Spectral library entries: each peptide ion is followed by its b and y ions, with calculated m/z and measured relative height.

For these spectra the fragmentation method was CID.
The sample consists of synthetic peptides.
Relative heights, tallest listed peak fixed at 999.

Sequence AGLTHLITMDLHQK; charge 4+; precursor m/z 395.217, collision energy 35
129.066  30 <b2>
206.619  10 <y3²⁺>
263.161  160 <y4²⁺>
275.171  10 <y2>
366.871  20 <y9³⁺>
386.195  30 <y6²⁺>
412.230  40 <y3>
436.718  80 <y7²⁺>
446.240  300 <y11³⁺>
477.919  40 <b13³⁺>
483.934  739 <y12³⁺>
493.260  30 <y8²⁺>
502.941  999 <y13³⁺>
527.273  80 <b10²⁺>
549.802  20 <y9²⁺>
618.332  50 <y10²⁺>
640.341  20 <y5>
668.856  30 <y11²⁺>
706.425  20 <b7>

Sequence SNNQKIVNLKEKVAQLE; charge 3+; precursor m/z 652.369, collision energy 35
202.082  50 <b2>
261.145  190 <y2>
316.125  30 <b3>
343.185  20 <b6²⁺>
389.203  30 <y3>
392.719  40 <b7²⁺>
408.727  30 <y7²⁺>
444.184  80 <b4>
449.741  60 <b8²⁺>
460.240  50 <y4>
472.774  100 <y8²⁺>
506.283  80 <b9²⁺>
529.316  60 <y9²⁺>
559.309  80 <y5>
570.330  50 <b10²⁺>
572.279  100 <b5>
586.338  250 <y10²⁺>
634.852  150 <b11²⁺>
635.872  140 <y11²⁺>
685.363  240 <b6>
687.404  150 <y6>
692.414  170 <y12²⁺>
698.899  230 <b12²⁺>
748.433  230 <b13²⁺>
756.461  400 <y13²⁺>
783.952  170 <b14²⁺>
784.431  529 <b7>
816.446  490 <y7>
820.491  160 <y14²⁺>
847.981  999 <b15²⁺>
877.512  450 <y15²⁺>
898.474  180 <b8>
904.523  709 <b16²⁺>
934.534  20 <y16²⁺>
944.541  200 <y8>
1011.558  250 <b9>
1057.625  40 <y9>
1139.653  30 <b10>
1171.668  40 <y10>
1270.737  10 <y11>

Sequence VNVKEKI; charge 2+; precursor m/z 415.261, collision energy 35
132.102  120 <y1>
214.119  769 <b2>
260.197  140 <y2>
285.666  30 <b5²⁺>
308.705  40 <y5²⁺>
313.187  160 <b3>
349.713  380 <b6²⁺>
365.727  789 <y6²⁺>
389.239  170 <y3>
441.282  50 <b4>
517.334  559 <y4>
570.325  210 <b5>
616.403  999 <y5>
698.420  450 <b6>
730.446  290 <y6>

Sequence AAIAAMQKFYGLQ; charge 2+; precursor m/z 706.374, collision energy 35
256.166  30 <b3>
260.160  60 <y2>
317.182  180 <y3>
327.203  30 <b4>
398.240  100 <b5>
480.245  250 <y4>
529.280  130 <b6>
548.286  20 <b10²⁺>
576.797  240 <b11²⁺>
578.795  30 <y10²⁺>
627.314  130 <y5>
633.339  679 <b12²⁺>
635.337  70 <y11²⁺>
657.339  150 <b7>
670.855  20 <y12²⁺>
755.409  210 <y6>
785.434  110 <b8>
883.467  240 <y7>
932.502  340 <b9>
1014.508  250 <y8>
1085.545  140 <y9>
1095.566  719 <b10>
1152.587  180 <b11>
1156.582  50 <y10>
1265.671  999 <b12>

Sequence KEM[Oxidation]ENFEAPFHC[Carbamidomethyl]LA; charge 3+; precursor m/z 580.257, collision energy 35
363.170  20 <y3>
372.679  370 <y6²⁺>
398.171  50 <b6²⁺>
405.180  10 <b3>
408.197  130 <y7²⁺>
462.692  200 <b7²⁺>
472.718  40 <y8²⁺>
498.211  509 <b8²⁺>
500.229  30 <y4>
534.223  20 <b4>
546.737  40 <b9²⁺>
620.271  10 <b10²⁺>
647.297  20 <y5>
648.266  40 <b5>
688.801  40 <b11²⁺>
744.350  460 <y6>
768.816  220 <b12²⁺>
795.334  60 <b6>
805.834  10 <y13²⁺>
815.387  160 <y7>
825.358  999 <b13²⁺>
924.377  110 <b7>
944.429  20 <y8>
995.414  150 <b8>

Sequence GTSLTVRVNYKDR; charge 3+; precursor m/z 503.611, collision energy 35
159.076  20 <b2>
175.119  50 <y1>
209.624  20 <y3²⁺>
359.193  30 <b4>
397.711  20 <y6²⁺>
418.241  20 <y3>
460.240  60 <b5>
464.764  20 <b9²⁺>
475.762  80 <y7²⁺>
525.296  190 <y8²⁺>
575.820  430 <y9²⁺>
581.304  20 <y4>
632.362  280 <y10²⁺>
667.857  130 <b12²⁺>
675.878  999 <y11²⁺>
695.347  20 <y5>
794.416  10 <y6>

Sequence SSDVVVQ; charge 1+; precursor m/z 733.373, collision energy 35
246.145  40 <y2>
290.098  30 <b3>
345.213  60 <y3>
389.167  130 <b4>
444.282  20 <y4>
488.235  609 <b5>
559.309  80 <y5>
587.304  999 <b6>

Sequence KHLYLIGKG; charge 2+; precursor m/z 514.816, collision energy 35
204.134  20 <y2>
261.156  50 <y3>
266.161  30 <b2>
374.240  30 <y4>
379.245  50 <b3>
413.253  20 <b7²⁺>
450.769  999 <y8²⁺>
477.300  589 <b8²⁺>
487.324  50 <y5>
542.309  20 <b4>
650.387  120 <y6>
655.393  40 <b5>
763.471  150 <y7>
768.477  120 <b6>
825.498  60 <b7>
900.530  240 <y8>